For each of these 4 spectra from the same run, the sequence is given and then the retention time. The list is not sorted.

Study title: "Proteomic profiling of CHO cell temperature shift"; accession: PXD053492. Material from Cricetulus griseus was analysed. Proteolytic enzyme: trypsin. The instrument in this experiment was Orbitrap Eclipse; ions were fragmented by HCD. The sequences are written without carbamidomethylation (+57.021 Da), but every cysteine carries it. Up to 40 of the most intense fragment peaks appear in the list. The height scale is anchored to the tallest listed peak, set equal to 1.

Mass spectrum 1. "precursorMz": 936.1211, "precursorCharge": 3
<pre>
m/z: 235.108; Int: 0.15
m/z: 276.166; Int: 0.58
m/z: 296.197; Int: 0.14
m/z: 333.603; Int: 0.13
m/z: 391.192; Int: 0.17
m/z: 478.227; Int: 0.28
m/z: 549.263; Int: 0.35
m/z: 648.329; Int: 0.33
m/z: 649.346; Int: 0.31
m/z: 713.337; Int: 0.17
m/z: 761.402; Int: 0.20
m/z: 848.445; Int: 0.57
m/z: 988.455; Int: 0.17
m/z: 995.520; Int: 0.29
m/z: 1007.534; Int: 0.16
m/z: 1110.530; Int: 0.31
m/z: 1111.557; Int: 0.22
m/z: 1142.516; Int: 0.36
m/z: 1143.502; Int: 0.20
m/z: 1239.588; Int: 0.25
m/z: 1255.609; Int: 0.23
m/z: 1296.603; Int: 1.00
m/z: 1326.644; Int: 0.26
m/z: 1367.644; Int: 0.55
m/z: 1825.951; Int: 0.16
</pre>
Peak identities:
ion	m/z
y2	276.166
y3	391.192
y4	478.227
y5	549.263
y6	648.329
y7	761.402
y8	848.445
y9	995.520
y10	1110.530
y11	1239.588
y12	1296.603
y13	1367.644
b2	235.108
b6	713.337
b11	1142.516
b12	1255.609
b13	1326.644
Match: FSPYAFN(deam)GGTVLAIAGEDFSIVASDTR (85%)
tR = 140.8 min

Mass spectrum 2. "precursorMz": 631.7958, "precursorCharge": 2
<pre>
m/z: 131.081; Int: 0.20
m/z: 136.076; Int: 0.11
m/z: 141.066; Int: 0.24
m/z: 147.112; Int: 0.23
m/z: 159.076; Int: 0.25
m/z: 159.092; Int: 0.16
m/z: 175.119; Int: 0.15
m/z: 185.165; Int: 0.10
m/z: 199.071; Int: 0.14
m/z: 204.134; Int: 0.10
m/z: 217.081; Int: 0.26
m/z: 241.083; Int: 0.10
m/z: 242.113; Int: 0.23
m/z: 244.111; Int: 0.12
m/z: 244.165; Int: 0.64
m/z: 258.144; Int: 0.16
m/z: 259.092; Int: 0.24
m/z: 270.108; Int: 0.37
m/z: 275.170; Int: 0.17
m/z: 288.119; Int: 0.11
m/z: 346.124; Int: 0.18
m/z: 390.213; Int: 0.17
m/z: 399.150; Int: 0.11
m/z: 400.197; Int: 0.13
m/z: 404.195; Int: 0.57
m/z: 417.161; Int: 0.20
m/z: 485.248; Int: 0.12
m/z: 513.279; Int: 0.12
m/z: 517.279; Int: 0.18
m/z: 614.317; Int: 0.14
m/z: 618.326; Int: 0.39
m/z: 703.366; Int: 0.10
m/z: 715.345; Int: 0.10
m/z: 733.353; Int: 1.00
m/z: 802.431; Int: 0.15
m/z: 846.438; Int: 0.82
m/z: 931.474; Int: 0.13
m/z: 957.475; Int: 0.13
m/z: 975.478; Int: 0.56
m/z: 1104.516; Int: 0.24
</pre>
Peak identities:
ion	m/z
y1	147.112
y2	244.165
y3	404.195
y4	517.279
y5	618.326
y6	733.353
y7	846.438
y8	975.478
y9	1104.516
b2	159.076
b3	288.119
b4	417.161
y6-H2O	715.345
y8-H2O	957.475
b2-H2O	141.066
b3-H2O	270.108
b4-H2O	399.150
a2	131.081
internal SE-H2O	199.071
internal SE	217.081
internal EE-H2O	241.083
internal EE	259.092
internal SEE	346.124
Match: ASEELDTICPK (99%)
tR = 53.1 min

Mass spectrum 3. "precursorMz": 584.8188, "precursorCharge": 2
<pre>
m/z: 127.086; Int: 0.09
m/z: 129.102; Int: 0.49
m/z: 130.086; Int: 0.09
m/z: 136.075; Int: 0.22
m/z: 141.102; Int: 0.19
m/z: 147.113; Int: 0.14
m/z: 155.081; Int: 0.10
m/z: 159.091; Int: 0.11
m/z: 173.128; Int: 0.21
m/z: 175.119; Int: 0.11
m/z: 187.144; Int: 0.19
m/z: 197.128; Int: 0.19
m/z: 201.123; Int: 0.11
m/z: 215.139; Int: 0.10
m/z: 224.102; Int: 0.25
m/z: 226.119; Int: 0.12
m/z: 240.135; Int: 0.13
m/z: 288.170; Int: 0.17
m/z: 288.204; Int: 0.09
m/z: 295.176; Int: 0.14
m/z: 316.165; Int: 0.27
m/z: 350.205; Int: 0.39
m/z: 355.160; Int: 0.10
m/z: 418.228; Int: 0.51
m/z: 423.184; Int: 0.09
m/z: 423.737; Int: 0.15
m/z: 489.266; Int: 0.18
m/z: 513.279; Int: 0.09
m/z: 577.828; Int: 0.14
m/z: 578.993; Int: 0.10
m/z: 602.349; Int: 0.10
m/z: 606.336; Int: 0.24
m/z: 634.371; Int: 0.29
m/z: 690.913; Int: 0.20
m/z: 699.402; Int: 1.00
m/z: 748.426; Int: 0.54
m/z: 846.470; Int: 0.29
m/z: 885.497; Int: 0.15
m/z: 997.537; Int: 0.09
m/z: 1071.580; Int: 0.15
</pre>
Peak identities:
ion	m/z
y1	147.113
y4	489.266
y5	602.349
y6	699.402
y6++	350.205
y9	1071.580
b2	197.128
y1-H2O	129.102
y1-NH3	130.086
Match: PVCLPLNLDK (99%)
tR = 74.2 min

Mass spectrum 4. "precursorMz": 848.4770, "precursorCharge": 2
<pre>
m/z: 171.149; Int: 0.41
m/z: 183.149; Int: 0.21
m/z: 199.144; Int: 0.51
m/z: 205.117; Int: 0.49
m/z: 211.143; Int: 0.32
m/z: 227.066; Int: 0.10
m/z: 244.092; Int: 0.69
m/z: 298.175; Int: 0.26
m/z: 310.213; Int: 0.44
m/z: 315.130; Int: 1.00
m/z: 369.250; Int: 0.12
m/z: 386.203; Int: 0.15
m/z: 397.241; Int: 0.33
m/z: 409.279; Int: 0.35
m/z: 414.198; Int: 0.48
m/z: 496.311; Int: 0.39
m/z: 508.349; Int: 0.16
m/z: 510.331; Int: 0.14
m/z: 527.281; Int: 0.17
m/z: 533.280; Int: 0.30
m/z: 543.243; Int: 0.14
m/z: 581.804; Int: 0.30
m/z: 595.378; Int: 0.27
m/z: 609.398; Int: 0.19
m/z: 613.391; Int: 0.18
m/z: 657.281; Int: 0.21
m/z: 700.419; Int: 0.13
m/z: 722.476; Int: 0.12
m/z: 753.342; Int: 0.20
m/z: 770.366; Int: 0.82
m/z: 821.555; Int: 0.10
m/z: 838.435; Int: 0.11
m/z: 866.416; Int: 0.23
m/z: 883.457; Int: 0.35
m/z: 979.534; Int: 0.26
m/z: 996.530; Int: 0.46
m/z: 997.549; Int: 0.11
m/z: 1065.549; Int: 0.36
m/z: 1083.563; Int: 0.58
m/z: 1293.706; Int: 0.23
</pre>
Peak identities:
ion	m/z
y2	205.117
y6	613.391
y7	700.419
b2	244.092
b3	315.130
b4	414.198
b5	543.243
b6	657.281
b7	770.366
b8	883.457
b9	996.530
b10	1083.563
b12	1293.706
y6-H2O	595.378
b2-NH3	227.066
b7-NH3	753.342
b8-NH3	866.416
b10-H2O	1065.549
a4	386.203
internal VV-CO	171.149
internal PL-CO	183.149
internal VV	199.144
internal PL	211.143
internal LSP	298.175
internal PLV	310.213
internal SPLV	397.241
internal PLVV	409.279
internal PLVVV	508.349
Match: DQAVENILLSPLVVVS (99%)
tR = 144.3 min